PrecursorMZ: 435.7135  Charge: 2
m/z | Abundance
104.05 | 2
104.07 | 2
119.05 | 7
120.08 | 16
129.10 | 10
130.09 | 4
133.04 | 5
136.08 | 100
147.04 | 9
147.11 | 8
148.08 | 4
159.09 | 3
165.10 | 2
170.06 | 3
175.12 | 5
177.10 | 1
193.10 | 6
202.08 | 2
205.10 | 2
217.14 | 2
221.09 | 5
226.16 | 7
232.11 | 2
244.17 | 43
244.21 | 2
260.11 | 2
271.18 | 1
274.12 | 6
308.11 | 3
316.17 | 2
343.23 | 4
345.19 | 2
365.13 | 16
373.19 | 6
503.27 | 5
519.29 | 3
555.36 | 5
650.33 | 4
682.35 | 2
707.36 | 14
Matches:
1. YGFC(+57.02)VPK [99%]
PTMs: carbamidomethylation on C4; Molecular formula: C41H59N9O10S; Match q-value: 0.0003; From protein: A disintegrin and metalloproteinase with thrombospondin motifs 9 (ADAMTS9, Q9P2N4); Organism: Homo sapiens
Ions assigned: 120.08 F immonium; 129.10 y1-H2O; 130.09 y1-NH3; 133.04 C(cam) immonium; 136.08 Y immonium; 147.11 y1; 177.10 int. GF-CO; 193.10 a2; 205.10 int. GF; 221.09 b2; 226.16 y2-H2O; 232.11 int. C(+57.02)V-CO; 244.17 y2; 260.11 int. C(+57.02)V; 308.11 int. FC(+57.02); 343.23 y3; 365.13 int. GFC(+57.02); 503.27 y4; 650.33 y5; 707.36 y6

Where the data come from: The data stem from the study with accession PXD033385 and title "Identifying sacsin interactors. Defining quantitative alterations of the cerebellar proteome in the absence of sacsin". Species in the dataset: Homo sapiens and Mus musculus. Recorded for this sample: strain: SH-SY5Y; material: SH-SY5Y cells differentiated into neurons; genotype: wild type; treatment: anti-sacsin immunoprecipitation; extract: sacsin immunoprecipitation eluate; method: Q Exactive HF. The protease used was trypsin. Fragmentation = HCD.